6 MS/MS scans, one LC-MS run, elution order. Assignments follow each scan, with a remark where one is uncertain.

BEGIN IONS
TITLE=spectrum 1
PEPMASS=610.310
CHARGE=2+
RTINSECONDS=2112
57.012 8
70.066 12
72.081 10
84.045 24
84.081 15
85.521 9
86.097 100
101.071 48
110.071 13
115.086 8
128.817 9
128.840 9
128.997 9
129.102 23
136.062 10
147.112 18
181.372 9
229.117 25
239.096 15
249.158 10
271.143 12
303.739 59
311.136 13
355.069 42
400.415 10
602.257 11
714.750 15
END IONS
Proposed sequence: no reliable match

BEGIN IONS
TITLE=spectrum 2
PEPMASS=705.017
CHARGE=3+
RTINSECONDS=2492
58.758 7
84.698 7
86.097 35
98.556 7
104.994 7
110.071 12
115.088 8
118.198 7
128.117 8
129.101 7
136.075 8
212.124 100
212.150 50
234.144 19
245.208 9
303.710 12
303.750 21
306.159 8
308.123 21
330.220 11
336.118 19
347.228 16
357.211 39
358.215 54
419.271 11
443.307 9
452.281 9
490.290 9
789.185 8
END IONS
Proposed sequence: unknown

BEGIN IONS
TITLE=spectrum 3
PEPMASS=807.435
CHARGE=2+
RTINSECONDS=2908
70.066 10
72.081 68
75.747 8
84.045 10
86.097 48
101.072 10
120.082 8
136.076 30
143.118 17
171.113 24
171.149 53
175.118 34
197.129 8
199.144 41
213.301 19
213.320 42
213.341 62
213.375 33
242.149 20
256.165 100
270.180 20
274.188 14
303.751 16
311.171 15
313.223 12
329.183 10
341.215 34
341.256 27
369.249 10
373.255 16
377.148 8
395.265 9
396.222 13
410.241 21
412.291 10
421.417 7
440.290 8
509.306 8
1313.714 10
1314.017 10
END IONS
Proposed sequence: unidentified

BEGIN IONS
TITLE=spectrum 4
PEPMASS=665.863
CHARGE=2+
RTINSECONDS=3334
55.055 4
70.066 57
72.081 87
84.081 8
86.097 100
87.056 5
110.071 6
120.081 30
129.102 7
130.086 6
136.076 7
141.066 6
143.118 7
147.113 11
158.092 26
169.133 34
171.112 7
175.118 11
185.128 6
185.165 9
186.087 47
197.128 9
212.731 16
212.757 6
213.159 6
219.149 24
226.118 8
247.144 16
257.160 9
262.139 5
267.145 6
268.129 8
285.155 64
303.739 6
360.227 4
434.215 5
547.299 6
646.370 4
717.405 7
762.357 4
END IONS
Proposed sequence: no confident match

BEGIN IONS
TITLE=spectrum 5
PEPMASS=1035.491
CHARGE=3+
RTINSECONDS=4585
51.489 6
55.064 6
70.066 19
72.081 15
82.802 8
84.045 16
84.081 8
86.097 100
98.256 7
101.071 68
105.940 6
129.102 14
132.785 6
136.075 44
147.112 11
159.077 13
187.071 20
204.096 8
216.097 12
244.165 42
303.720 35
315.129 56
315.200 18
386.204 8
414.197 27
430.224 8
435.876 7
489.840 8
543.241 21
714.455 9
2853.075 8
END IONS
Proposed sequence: unknown

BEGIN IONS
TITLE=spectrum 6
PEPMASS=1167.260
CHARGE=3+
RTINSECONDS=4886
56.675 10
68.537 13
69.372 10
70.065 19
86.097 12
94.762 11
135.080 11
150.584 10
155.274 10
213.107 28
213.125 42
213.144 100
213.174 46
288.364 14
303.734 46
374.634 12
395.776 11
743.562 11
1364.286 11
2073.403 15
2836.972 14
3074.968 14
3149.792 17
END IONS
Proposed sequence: none found

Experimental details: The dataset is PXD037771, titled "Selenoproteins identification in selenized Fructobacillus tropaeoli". Source organism: Fructobacillus tropaeoli. Recorded for this sample: strain: CRL 2034; material: cell-free extract; medium: MRSf; time: 24 h growth; extract: size-exclusion chromatography selenium peak fraction, trypsin digest. enzyme=trypsin. Fragment spectra were generated by HCD and measured on Q Exactive HF.